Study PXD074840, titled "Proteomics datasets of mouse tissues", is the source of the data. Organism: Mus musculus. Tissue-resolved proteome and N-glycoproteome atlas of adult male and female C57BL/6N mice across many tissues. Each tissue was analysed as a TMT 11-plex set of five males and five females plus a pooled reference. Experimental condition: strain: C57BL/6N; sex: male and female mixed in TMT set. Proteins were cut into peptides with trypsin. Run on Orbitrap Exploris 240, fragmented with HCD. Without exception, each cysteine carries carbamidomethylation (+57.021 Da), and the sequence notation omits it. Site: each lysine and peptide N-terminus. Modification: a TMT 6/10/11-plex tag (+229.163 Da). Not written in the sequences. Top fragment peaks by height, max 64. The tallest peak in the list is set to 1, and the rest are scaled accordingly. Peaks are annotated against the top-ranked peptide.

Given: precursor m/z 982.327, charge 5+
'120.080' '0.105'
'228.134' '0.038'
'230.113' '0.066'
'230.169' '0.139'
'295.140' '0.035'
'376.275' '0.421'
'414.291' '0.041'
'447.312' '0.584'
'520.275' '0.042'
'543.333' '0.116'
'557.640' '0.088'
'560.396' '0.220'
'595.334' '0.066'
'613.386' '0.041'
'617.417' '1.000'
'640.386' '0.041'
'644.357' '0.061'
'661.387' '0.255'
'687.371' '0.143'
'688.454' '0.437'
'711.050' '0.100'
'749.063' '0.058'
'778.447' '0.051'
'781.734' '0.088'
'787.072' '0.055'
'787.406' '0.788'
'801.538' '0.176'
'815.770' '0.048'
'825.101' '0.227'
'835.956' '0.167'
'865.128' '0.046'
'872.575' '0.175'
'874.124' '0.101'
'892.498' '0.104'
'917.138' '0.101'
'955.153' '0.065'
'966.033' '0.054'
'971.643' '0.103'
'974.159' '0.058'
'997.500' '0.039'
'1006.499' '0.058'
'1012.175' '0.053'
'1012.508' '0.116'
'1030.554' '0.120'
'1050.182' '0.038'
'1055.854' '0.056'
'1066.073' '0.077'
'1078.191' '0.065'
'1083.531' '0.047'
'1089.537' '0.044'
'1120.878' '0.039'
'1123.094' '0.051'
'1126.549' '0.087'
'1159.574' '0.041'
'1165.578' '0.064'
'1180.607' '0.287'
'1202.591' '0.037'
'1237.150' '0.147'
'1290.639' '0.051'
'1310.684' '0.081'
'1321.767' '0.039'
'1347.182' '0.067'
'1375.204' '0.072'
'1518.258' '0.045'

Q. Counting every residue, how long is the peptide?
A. 39 residues in total.

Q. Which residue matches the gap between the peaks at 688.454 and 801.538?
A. The two peaks differ by 113.084; this matches leucine or isoleucine (L/I), residue mass 113.084.

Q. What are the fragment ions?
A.
m/z 376.275: y1 +K
m/z 447.312: y2 +A
m/z 560.396: y3 +L
m/z 617.417: y4 +G
m/z 688.454: y5 +A
m/z 801.538: y6 +L
m/z 872.575: y7 +A
m/z 971.643: y8 +V
m/z 414.291: b2 +AI
m/z 613.386: b4 +QA
m/z 1321.767: b8
m/z 661.387: b8^2+
m/z 778.447: b10^2+ +PH
m/z 835.956: b11^2+ +D
m/z 557.640: b11^3+
m/z 892.498: b12^2+ +I
m/z 595.334: b12^3+
m/z 966.033: b13^2+ +F
m/z 644.357: b13^3+
m/z 1030.554: b14^2+ +E
m/z 687.371: b14^3+
m/z 1066.073: b15^2+ +A
m/z 711.050: b15^3+
m/z 1123.094: b16^2+ +N
m/z 749.063: b16^3+
m/z 1180.607: b17^2+ +D
m/z 787.406: b17^3+
m/z 1237.150: b18^2+ +L
m/z 825.101: b18^3+
m/z 1310.684: b19^2+ +F
m/z 874.124: b19^3+
m/z 1375.204: b20^2+ +E
m/z 917.138: b20^3+
m/z 955.153: b21^3+ +N
m/z 974.159: b22^3+ +G
m/z 1012.175: b23^3+ +N
m/z 1055.854: b24^3+ +M
m/z 1089.537: b25^3+ +T
m/z 228.134: internal-QV
m/z 230.113: internal-TQ
m/z 120.080: imm F
m/z 230.169: cleaved tag
m/z 1012.508: b23^3+ iso1

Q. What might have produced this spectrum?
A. AIQAYGMKPHDIFEANDLFENGNMTQVQTTLVALAGLAK, firm

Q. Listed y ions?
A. y1, y2, y3, y4, y5, y6, y7 and y8.

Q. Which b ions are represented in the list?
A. b2, b4, b8, b10, b11, b12, b13, b14, b15, b16, b17, b18, b19, b20, b21, b22, b23, b24 and b25.

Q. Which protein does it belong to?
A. Calponin-3 (Cnn3, Q9DAW9), residues 92 to 130.

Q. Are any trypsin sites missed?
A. There are none.